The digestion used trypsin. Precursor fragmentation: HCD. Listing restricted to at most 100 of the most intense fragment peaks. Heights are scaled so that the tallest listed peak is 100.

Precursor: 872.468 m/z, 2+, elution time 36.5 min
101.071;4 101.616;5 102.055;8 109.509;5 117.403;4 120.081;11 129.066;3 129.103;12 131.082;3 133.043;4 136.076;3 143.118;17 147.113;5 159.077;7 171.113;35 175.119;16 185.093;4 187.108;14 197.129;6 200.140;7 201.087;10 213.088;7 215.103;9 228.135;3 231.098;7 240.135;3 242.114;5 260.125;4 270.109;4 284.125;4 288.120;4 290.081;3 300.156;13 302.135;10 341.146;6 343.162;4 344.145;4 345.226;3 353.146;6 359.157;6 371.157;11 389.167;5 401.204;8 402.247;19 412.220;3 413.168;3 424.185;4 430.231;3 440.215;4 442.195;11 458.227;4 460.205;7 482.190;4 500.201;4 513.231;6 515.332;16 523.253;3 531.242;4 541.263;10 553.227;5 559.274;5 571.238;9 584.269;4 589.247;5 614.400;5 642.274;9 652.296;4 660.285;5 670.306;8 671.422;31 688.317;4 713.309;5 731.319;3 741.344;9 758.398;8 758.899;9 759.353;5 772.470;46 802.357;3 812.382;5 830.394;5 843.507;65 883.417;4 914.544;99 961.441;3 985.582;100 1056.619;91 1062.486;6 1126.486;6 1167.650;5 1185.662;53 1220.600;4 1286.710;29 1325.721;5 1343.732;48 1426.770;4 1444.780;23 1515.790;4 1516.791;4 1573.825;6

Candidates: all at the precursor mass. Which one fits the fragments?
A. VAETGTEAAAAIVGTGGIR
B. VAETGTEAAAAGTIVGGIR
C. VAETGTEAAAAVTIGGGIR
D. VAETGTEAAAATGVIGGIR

D, that is, VAETGTEAAAATGVIGGIR.

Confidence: 0.99
Explained peaks:
ion	m/z
Imm-E	102.055
int(TG-28)	131.082
a2	143.118
int(TG)	159.077
b2	171.113
y1	175.119
int(AE)	201.087
int(ET-18)	213.088
int(IGG)	228.135
int(ET)	231.098
int(TGT-18)	242.114
int(TGT)	260.125
int(ETG-18)	270.109
int(AET-18)	284.125
int(ETG)	288.120
b3	300.156
int(AET)	302.135
int(EAAA)	343.162
y3	345.226
int(AETG)	359.157
int(ETGT)	389.167
b4	401.204
y4	402.247
a5	430.231
b5-18	440.215
b5	458.227
y5	515.332
b6-18	541.263
b6	559.274
y6	614.400
b7-18	670.306
y7	671.422
b7	688.317
b8-18	741.344
b8	759.353
y8	772.470
b9-18	812.382
b9	830.394
y9	843.507
b10-18	883.417
y10	914.544
y11	985.582
y12	1056.619
y13-18	1167.650
y13	1185.662
y14	1286.710
y15-18	1325.721
y15	1343.732
y16-18	1426.770
y16	1444.780
y17	1573.825